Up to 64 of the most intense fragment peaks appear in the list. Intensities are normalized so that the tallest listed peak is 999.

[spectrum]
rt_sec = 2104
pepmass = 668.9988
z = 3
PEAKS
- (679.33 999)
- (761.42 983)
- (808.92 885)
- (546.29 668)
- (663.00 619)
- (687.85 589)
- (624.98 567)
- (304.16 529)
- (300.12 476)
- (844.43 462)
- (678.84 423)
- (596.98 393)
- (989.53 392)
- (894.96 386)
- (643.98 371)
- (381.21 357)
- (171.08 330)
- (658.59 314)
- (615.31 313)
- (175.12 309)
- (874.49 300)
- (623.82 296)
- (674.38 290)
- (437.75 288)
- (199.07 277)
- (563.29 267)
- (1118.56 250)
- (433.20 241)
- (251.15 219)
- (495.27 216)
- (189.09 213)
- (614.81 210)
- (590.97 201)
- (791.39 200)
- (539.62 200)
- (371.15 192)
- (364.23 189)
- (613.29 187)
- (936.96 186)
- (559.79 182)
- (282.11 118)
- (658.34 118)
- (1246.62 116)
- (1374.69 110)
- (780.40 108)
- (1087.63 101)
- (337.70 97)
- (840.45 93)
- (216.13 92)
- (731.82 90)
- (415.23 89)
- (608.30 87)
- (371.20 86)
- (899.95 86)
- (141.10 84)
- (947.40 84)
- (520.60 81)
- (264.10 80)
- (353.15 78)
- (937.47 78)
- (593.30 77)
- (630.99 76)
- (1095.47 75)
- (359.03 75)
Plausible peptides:
- ESTAK(+114.04)QQEDISKLEER - 0.99
Mods: a diglycine remnant of ubiquitin on K5; Formula: C81H137N25O34; Theoretical neutral mass: 2003.9760 Da; Share of listed intensity explained: 75%; Bonds covered: 14 of 15; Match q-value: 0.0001; Protein: Macrophage scavenger receptor types I and II (Msr1, P30204); Protein positions: 207-222; Precursor neutral mass: 2003.975 Da; Residues the ladder does not order: E1-S2
Fragment annotation: 175.12 [y1], 189.09 [a2], 199.07 [b2-H2O], 216.13 [internal SK], 300.12 [b3-H2O], 304.16 [y2], 337.70 [y5 2+], 371.15 [b4-H2O], 371.20 [internal K(+114.04)Q], 381.21 [y6 2+], 415.23 [internal TAK(+114.04)], 433.20 [y3], 437.75 [y7 2+], 495.27 [y8 2+], 546.29 [y4], 559.79 [y9 2+], 563.29 [y13 3+], 596.98 [y14 3+], 613.29 [b5-H2O], 614.81 [y10-H2O 2+], 615.31 [y10-NH3 2+], 623.82 [y10 2+], 663.00 [precursor-H2O 3+], 674.38 [y5], 678.84 [y11-H2O 2+], 679.33 [y11-NH3 2+], 687.85 [y11 2+], 761.42 [y6], 808.92 [y12 2+], 844.43 [y13 2+], 874.49 [y7], 894.96 [y14 2+], 989.53 [y8], 1118.56 [y9], 1246.62 [y10], 1374.69 [y11]

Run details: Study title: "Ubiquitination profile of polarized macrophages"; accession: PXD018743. The sample analysed here came from Mus musculus. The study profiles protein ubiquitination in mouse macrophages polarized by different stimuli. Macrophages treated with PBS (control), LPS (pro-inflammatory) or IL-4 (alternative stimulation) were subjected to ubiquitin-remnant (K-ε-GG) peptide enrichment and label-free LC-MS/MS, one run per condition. Recorded for this sample: material: macrophages; treatment: vehicle (PBS); extract: K-ε-GG ubiquitin remnant peptide enrichment. The proteins had been digested by trypsin. The instrument was Q Exactive, and the fragmentation method was HCD.